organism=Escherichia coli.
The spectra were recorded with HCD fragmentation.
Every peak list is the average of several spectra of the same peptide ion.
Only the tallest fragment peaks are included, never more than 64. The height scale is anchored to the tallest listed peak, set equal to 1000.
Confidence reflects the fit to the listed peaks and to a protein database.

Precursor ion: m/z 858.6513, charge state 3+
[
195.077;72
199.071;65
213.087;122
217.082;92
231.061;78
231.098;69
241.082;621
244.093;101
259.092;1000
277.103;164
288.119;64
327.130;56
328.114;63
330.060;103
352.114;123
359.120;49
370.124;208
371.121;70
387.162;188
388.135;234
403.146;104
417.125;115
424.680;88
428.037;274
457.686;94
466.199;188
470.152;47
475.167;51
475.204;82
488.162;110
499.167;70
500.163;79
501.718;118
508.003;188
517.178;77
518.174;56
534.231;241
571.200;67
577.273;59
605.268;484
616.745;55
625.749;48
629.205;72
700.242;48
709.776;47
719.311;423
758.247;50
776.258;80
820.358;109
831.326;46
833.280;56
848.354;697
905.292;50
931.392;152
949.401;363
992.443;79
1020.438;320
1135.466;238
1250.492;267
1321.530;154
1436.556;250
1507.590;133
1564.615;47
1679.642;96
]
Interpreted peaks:
- 244.093: int. AGD
- 259.092: y2-H2O+
- 277.103: y2+
- 288.119: int. TAD
- 370.124: b3-NH3+
- 371.121: b3-NH3+ isotope
- 387.162: b3+
- 388.135: y3-H2O+
- 403.146: int. TADD
- 475.167: int. SEEE
- 517.178: y4-H2O+
- 518.174: y4-H2O+ isotope
- 534.231: b4+
- 577.273: a5+
- 605.268: b5+
- 831.326: b7-H2O+
Possible peptides:
#1 RDDFAN(+0.98)ETADDAEAGDSEEEEEE (about even, 60%)